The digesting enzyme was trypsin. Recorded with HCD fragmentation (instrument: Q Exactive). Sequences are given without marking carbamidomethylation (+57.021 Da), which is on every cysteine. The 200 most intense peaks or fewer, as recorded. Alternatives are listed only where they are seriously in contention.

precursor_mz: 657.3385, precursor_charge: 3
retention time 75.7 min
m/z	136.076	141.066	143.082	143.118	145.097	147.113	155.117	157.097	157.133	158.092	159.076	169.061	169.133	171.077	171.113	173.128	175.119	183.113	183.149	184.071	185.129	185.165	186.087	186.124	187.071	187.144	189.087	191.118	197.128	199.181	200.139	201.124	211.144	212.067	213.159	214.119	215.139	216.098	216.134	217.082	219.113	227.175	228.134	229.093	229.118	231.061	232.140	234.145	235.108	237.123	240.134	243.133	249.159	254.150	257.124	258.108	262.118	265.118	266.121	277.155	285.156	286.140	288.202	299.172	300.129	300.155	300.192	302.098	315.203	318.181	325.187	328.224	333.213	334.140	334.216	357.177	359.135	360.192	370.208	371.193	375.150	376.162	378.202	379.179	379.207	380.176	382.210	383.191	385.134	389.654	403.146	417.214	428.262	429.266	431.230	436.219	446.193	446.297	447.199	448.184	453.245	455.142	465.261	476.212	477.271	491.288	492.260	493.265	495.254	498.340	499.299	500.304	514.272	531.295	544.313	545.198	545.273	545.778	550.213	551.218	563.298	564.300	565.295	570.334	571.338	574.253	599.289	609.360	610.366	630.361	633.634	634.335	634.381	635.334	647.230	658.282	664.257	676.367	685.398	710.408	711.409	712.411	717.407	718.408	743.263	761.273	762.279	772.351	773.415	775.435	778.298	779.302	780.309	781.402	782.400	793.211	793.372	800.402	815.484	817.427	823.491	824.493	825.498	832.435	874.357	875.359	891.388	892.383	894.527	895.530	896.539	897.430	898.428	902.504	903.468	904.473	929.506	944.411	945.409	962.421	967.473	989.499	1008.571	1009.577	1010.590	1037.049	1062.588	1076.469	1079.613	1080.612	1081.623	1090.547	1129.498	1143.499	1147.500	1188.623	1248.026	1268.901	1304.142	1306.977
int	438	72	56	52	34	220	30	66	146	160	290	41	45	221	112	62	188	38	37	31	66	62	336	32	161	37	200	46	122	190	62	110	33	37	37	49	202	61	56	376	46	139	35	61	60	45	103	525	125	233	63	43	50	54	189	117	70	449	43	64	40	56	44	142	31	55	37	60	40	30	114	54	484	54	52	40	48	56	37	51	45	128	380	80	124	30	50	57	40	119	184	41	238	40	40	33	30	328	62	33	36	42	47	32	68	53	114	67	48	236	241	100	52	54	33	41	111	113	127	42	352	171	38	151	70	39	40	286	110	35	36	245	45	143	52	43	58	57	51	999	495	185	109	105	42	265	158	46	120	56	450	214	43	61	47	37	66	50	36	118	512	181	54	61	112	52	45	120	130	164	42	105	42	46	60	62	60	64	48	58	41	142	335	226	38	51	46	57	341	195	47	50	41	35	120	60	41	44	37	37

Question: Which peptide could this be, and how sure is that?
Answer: TDN(deam)AFNNIANAITYIVSK [very likely, 95%]

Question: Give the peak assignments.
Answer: 710.408: y6, 234.145: y2, 823.491: y7, 711.409: y6 M+1, 333.213: y3, 778.298: b7, 265.118: internal TY, 136.076: imm Y, 378.202: internal ITY, 217.082: b2, 1079.613: y10, 186.087: internal AN, 1008.571: y9, 446.297: y4, 159.076: internal N(deam)A-CO, 609.360: y5, 761.273: b7-NH3, 237.123: internal TY-CO, 1009.577: y9 M+1, 147.113: y1, 779.302: b7 M+1, 215.139: y4-NH3++, 189.087: a2, 1080.612: y10 M+1, 257.124: internal ANA, 712.411: y6 M+2, 403.146: b4, 824.493: y7 M+1, 187.071: internal N(deam)A, 158.092: internal AN-CO, 762.279: b7-NH3 M+1, 157.133: internal IA-CO, 299.172: internal NIA, 894.527: y8, 376.162: internal FNN, 550.213: b5, 379.207: internal ITY M+1, 1147.500: b11, 874.357: b8-NH3, 610.366: y5 M+1, 262.118: internal FN, 477.271: internal TYIV, 185.129: internal IA, 277.155: internal YI, 944.411: b9-H2O, 447.199: internal AFNN, 200.139: internal NI-CO, 185.165: internal IV-CO, 229.093: internal NN, 302.098: internal DN(deam)A, 664.257: b6, 962.421: b9, 1076.469: b10, 360.192: internal ITY-H2O, 216.134: y2-H2O, 334.140: internal N(deam)AF, 825.498: y7 M+2, 491.288: internal ITYI, 647.230: b6-NH3, 875.359: b8-NH3 M+1, 334.216: y3 M+1, 249.159: internal YI-CO, 945.409: b9-H2O M+1, 1081.623: y10 M+2, 219.113: internal AF, 191.118: internal AF-CO, 1062.588: y10-NH3, 375.150: a4, 231.061: internal DN(deam), 891.388: b8, 780.309: b7 M+2, 266.121: internal TY M+1, 551.218: b5 M+1, 1129.498: b11-H2O, 385.134: b4-H2O, 315.203: y3-H2O, 213.159: internal IV, 300.192: internal IVS, 370.208: internal IANA, 228.134: internal NI, 448.184: internal N(deam)AFN